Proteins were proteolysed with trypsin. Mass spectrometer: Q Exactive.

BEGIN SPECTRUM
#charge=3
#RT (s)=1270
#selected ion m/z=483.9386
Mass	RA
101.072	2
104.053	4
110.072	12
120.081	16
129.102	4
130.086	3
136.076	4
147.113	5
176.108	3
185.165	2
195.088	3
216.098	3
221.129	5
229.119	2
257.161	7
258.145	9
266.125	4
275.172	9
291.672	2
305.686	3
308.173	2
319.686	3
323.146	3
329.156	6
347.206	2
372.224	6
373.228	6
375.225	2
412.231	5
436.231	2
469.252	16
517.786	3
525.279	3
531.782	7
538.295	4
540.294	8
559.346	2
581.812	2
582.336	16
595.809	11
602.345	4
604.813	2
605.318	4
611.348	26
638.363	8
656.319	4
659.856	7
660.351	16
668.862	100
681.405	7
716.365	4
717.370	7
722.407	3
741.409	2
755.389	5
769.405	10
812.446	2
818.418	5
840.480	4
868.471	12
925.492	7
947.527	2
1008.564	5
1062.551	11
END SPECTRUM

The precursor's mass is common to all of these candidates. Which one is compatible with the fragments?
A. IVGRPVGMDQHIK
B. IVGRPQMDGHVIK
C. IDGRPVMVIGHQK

IDGRPVMVIGHQK, option C. Totals of matched b and y ions: 4 for A, 3 for B and 16 for C.

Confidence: 0.99
Fragment assignments: {"y1": 147.113, "y2": 275.172, "y3": 412.231, "y4": 469.252, "y5": 582.336, "y5²⁺": 291.672, "y6": 681.405, "y7": 812.446, "y9": 1008.564, "y11²⁺": 611.348, "y12²⁺": 668.862, "b2": 229.119, "b6": 638.363, "b6²⁺": 319.686, "b7": 769.405, "b8": 868.471, "y1-H2O": 129.102, "y1-NH3": 130.086, "y2-H2O": 257.161, "y12-H2O²⁺": 659.856, "y12-NH3²⁺": 660.351, "a3": 258.145, "a7": 741.409, "a8": 840.480, "int. GH": 195.088, "int. HQ": 266.125, "int. IGH": 308.173, "int. GHQ": 323.146, "int. DGR": 329.156, "int. IGHQ": 436.231, "imm. Q": 101.072, "imm. M": 104.053, "imm. H": 110.072}